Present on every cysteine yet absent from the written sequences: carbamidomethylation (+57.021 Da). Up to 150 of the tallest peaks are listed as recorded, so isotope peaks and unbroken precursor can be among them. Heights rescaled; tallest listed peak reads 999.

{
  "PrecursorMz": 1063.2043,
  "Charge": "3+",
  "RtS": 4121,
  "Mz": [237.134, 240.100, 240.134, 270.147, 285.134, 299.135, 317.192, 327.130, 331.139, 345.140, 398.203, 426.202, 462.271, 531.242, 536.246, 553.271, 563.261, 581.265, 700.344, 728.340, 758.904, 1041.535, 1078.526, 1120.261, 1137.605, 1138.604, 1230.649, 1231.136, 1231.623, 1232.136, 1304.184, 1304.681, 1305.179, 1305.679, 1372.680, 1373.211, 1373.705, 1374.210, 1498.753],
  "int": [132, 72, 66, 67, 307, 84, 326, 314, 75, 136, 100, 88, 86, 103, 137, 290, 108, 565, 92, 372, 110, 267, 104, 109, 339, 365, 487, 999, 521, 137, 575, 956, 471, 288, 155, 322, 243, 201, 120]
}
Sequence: GGTEVHFGEFGIQALEASWITNRQIEAAR
Assignment confidence: good
PTMs: none; Elemental formula: C141H215N41O44; Theoretical neutral mass: 3186.5847 Da; Precursor mass error: +2.0 ppm; Protein match: Large ribosomal subunit protein uL16 (rplP, P14577); Location: 23-51
Annotated peaks: 237.13 -> VH internal, 285.13 -> HF internal, 317.19 -> y3, 327.13 -> b4-H2O, 345.14 -> b4, 426.20 -> b5-H2O, 531.24 -> b10++, 553.27 -> a6, 563.26 -> b6-H2O, 581.27 -> b6, 700.34 -> a7, 728.34 -> b7, 1041.54 -> y9-NH3, 1137.61 -> y20++, 1230.65 -> y22++, 1304.18 -> y23++, 1304.68 -> y23++ iso1, 1305.18 -> y23++ iso2, 1305.68 -> y23++ iso3, 1372.68 -> y24++, 1498.75 -> y13-NH3

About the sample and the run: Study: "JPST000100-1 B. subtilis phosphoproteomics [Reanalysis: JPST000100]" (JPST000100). The biological material was derived from Bacillus subtilis. Experimental condition: extract: phosphopeptide enrichment. The digestion used trypsin. For these measurements the instrument was TripleTOF 5600.